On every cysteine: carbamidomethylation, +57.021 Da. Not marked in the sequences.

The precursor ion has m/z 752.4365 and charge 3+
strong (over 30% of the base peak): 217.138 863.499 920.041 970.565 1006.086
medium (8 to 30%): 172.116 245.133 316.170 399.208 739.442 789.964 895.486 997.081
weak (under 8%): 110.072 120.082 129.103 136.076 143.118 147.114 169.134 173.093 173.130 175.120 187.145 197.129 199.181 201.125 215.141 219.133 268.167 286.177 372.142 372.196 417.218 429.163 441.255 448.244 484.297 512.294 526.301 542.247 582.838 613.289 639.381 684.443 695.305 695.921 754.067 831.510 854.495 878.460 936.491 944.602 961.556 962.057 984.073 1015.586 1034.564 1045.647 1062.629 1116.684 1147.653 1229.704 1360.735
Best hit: MIATLFTSLLLRPPPNLMAR
Chance of being right: 99%
Modified residues: none | Chemical formula: C103H175N27O25S2 | Theoretical neutral mass: 2254.2694 Da | Matched intensity: 86% | Bonds covered: 13 of 19 | From protein: Inositol polyphosphate 5-phosphatase OCRL (OCRL, Q01968) | Residues: 859-878 | Protein's organism: Homo sapiens | Neutral mass: 2254.288 Da | Stretches of unproven order: P13-A19
What each peak is: imm F (120.082), int(AT) (173.093), int(SL-CO) (173.130), y1 (175.120), int(TL-CO) (187.145), int(TL-H2O) (197.129), int(SL) (201.125), int(TL) (215.141), a2 (217.138), b2 (245.133), int(IAT-H2O) (268.167), int(IAT) (286.177), b3 (316.170), b4-H2O (399.208), b4 (417.218), y8++ (448.244), b5-H2O (512.294), y9++ (526.301), y10++ (582.838), y11++ (639.381), y12++ (695.921), y13++ (739.442), y14++ (789.964), y15-H2O++ (854.495), y15++ (863.499), y8-NH3 (878.460), y8 (895.486), y16++ (920.041), y17-H2O++ (961.556), y17-NH3++ (962.057), y17++ (970.565), y18-H2O++ (997.081), y18++ (1006.086), y9-NH3 (1034.564), y19++ (1062.629), y10-NH3 (1147.653)

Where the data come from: The biological source of the sample is Homo sapiens. Fragmented by HCD.